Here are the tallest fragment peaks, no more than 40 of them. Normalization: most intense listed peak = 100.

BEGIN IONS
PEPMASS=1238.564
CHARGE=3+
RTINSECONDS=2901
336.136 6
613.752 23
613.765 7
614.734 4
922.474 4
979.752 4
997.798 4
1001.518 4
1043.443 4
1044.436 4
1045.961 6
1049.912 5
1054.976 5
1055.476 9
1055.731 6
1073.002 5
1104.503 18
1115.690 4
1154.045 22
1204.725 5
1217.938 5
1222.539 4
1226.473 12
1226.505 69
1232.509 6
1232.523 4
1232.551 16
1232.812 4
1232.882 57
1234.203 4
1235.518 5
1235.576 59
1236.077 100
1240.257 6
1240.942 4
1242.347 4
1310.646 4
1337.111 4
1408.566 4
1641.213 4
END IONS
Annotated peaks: none made
First choice: unknown

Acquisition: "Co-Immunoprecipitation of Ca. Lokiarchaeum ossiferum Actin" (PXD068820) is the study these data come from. Sample source (organism): Candidatus Lokiarchaeum ossiferum. The sample: material: formaldehyde-crosslinked cell lysate; treatment: IgG beads (control); extract: immunoprecipitation, on-bead digest. Proteolysis: trypsin. Acquisition was done on timsTOF HT.